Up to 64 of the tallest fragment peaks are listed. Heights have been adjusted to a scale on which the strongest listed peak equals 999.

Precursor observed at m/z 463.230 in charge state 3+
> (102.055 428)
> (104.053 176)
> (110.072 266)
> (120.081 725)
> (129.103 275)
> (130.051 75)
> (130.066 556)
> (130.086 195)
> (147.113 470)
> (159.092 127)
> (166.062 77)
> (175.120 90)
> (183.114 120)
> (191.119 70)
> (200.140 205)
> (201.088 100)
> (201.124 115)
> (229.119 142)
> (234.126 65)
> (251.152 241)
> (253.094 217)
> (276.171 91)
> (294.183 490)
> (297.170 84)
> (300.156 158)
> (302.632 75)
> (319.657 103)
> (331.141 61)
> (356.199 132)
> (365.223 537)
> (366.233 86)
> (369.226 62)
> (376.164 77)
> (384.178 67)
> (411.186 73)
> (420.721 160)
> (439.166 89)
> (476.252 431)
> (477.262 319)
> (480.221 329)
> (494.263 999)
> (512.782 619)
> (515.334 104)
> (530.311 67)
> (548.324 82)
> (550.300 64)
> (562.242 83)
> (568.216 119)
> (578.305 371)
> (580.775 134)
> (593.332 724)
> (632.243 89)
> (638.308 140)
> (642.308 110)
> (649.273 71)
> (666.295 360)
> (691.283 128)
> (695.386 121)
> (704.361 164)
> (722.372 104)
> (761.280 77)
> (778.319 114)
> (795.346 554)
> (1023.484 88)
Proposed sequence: NIHDWEVEAFK
Confidence: confident
PTMs: none
Formula: C64H90N16O19
Monoisotopic mass: 1386.6568 Da
Bond coverage: 9 of 10
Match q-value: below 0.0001
Protein's organism: Nitratidesulfovibrio vulgaris
Explained peaks: 102.055 E immonium, 110.072 H immonium, 120.081 F immonium, 129.103 y1-H2O, 130.086 y1-NH3, 147.113 y1, 159.092 W immonium, 183.114 y3(2+), 200.140 a2, 201.088 int. EA, 201.124 int. EV-CO, 229.119 int. EV, 251.152 int. IH, 253.094 int. HD, 276.171 y2-H2O, 294.183 y2, 297.170 y5(2+), 300.156 int. VEA, 365.223 y3, 476.252 y4-H2O, 480.221 b4, 494.263 y4, 568.216 int. HDWE, 580.775 y9(2+), 593.332 y5, 638.308 a5, 649.273 b5-NH3, 666.295 b5, 704.361 y6-H2O, 722.372 y6, 778.319 b6-NH3, 795.346 b6, 1023.484 y8

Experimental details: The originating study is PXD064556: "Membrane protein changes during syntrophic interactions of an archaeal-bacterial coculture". The study covers Nitratidesulfovibrio vulgaris str. Hildenborough and Methanococcus maripaludis S2. The sample: material: whole cells; medium: CCMA medium, anaerobic, 37 °C; time: stationary phase. Digest: trypsin. The peptide ions were fragmented by HCD; the mass spectrometer was Orbitrap Exploris 480.